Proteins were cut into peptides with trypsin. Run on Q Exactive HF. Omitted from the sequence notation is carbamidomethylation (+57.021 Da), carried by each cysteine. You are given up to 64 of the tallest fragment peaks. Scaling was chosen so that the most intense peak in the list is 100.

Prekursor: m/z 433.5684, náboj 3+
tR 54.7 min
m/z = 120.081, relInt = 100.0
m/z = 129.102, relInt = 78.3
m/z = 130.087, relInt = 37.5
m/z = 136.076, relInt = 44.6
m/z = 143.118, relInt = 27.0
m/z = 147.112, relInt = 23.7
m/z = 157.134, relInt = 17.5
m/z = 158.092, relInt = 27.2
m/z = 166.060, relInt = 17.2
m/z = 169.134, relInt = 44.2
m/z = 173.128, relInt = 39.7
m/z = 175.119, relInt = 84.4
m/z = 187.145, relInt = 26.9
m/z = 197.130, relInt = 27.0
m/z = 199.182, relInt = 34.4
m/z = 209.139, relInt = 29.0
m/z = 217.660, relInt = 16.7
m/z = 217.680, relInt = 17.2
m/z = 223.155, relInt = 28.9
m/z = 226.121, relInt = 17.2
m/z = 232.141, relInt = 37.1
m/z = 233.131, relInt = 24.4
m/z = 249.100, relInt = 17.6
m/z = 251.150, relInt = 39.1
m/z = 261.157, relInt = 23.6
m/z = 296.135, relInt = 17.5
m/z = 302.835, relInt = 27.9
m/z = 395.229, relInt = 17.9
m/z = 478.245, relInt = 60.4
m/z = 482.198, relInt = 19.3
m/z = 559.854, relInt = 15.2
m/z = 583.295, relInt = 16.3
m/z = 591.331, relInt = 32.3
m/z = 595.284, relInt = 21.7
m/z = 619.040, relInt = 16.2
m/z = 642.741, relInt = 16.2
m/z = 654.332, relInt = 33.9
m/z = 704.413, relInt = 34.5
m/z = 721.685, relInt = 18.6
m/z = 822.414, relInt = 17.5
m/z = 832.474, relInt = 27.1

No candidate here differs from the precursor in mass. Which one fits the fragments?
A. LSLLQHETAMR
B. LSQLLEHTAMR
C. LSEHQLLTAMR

Answer: C

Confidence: secure, 99%
Matched peaks: 175.119 y1, 478.245 y4, 173.128 a2, 704.413 y6, 591.331 y5, 158.092 y1-NH3, 832.474 y7, 595.284 b5, 482.198 int. SEHQ